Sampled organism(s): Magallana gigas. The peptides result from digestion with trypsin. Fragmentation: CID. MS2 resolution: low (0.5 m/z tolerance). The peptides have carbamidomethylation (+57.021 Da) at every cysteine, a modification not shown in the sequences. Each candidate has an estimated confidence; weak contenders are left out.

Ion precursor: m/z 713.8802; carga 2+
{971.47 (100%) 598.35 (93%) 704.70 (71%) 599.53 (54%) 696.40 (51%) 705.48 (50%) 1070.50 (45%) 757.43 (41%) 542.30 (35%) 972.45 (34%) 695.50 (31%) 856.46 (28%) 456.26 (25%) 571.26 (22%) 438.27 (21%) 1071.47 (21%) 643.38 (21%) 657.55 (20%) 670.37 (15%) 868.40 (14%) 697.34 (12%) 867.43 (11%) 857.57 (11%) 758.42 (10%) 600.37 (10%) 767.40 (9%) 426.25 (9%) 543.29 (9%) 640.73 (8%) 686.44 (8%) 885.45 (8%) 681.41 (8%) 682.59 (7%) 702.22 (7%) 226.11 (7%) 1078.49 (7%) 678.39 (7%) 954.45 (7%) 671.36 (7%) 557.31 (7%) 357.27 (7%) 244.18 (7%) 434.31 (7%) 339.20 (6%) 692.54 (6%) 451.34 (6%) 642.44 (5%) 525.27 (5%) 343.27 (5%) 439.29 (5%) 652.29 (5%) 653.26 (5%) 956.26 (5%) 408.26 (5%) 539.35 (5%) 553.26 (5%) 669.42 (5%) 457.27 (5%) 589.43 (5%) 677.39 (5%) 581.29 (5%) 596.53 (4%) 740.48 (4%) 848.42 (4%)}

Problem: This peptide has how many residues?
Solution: It has 13 residues.

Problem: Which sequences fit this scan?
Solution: (+42.01)-ADKVDVNTPLNAK
Reliability: 98%

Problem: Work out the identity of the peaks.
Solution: b3-H2O = 339.20, b3 = 357.27, b4-H2O = 438.27, b4 = 456.26, b4 M+1 = 457.27, y5-NH3 = 525.27, y5 = 542.30, b5-H2O = 553.26, b5 = 571.26, b12 2+ = 640.73, y6 = 643.38, b6-H2O = 652.29, y12 2+ = 657.55, b6 = 670.37, b6 M+1 = 671.36, precursor-H2O 2+ = 704.70, y7 = 757.43, y7 M+1 = 758.42, b7-NH3 = 767.40, y8 = 856.46, y8 M+1 = 857.57, b8-H2O = 867.43, b8-NH3 = 868.40, b8 = 885.45, y9 = 971.47, y9 M+1 = 972.45, y10 = 1070.50, y10 M+1 = 1071.47, b10-NH3 = 1078.49

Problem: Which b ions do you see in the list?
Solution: b3, b4, b5, b6, b8 and b12.

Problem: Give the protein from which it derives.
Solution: Glycosyl hydrolase family 13 catalytic domain-containing protein (A0A8W8I6P1), residues 2 to 14; it is shared, with other genes numbering 1.

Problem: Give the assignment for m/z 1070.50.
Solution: The signal at m/z 1070.50 corresponds to y10, namely the last 10 residues (VDVNTPLNAK), charge 1+.